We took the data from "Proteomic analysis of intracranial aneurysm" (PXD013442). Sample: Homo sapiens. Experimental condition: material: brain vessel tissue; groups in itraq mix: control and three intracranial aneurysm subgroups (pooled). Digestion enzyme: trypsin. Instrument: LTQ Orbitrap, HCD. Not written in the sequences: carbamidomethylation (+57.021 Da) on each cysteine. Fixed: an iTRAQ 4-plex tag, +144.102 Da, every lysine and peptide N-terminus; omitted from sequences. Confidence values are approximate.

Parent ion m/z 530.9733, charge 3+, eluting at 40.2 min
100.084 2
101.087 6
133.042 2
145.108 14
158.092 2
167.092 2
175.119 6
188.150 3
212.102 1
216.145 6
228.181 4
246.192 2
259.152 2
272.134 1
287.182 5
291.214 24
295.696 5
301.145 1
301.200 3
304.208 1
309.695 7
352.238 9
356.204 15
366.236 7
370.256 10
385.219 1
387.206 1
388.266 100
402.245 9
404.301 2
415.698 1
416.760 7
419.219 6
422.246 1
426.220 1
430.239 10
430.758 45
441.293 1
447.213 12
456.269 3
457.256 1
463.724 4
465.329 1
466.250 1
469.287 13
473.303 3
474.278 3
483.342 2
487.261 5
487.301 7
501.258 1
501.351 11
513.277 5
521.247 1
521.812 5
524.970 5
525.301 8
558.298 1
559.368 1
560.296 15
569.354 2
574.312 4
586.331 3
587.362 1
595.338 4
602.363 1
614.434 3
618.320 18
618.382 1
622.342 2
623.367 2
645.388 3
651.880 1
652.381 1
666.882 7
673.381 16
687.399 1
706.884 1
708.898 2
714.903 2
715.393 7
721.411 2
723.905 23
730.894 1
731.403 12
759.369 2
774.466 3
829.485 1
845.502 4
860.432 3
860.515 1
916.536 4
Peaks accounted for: {"b5++": 430.758, "y5": 618.320, "whole tag": 145.108, "y6": 731.403, "y3": 402.245, "precursor-NH3+++": 525.301, "y10++": 666.882, "b6++": 487.301, "b3++": 309.695, "b4++": 366.236, "y1": 175.119, "precursor-H2O+++": 524.970, "b7-H2O++": 521.812, "y4-H2O": 513.277, "b8++": 595.338, "b8-H2O++": 586.331, "y1-NH3": 158.092, "b1": 259.152, "y9++": 623.367, "b10++": 708.898, "b5": 860.515, "y2-NH3": 272.134, "SKIE internal": 602.363, "b9++ 13C": 652.381, "b9++": 651.880, "y3-NH3": 385.219, "b5-NH3++": 422.246, "b3": 618.382}
Candidate: NSKIEISELNR
Match confidence: 99%
Other possibilities: none found
Chemical formula: C62[13C]6H119N19[15N]2O22
Precursor error: +0.0 ppm
Explained intensity: 31%
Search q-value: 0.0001
From protein: Keratin, type II cytoskeletal 1 (KRT1, P04264)
Protein's organism: Homo sapiens
Order taken from the database: S7-E8